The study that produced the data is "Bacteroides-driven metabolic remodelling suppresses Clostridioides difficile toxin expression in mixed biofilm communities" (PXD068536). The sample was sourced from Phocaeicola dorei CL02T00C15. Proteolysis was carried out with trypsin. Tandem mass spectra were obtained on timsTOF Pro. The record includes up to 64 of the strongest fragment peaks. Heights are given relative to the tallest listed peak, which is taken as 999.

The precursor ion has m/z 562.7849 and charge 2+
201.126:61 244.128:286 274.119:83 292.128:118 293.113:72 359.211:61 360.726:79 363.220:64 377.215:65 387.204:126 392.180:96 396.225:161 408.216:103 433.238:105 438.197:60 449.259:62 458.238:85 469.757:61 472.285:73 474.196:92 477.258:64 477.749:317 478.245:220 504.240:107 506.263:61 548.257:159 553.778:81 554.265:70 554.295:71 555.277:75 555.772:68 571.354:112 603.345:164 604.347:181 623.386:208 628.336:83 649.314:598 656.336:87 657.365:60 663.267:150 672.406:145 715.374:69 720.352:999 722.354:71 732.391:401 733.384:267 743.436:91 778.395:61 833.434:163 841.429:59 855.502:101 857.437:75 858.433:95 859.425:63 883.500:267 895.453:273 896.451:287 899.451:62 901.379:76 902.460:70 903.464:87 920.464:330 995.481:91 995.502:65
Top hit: GFSLATDNATK [very high, 99%]
Mods: none; Calculated mass: 1123.5510 Da; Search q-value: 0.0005; Measured neutral mass: 1123.555 Da; Residues whose order the peaks leave open: G1-F2, T6-D7, N8-K11
Explained peaks:
433.238 → y4
649.314 → y6 +TD
720.352 → y7 +A
833.434 → y8 +L
920.464 → y9 +S
292.128 → b3 +GFS
408.216 → y8-H2O 2+
902.460 → y9-H2O
274.119 → b3-H2O
387.204 → b4-H2O
458.238 → b5-H2O
553.778 → prec-H2O 2+
554.265 → prec-NH3 2+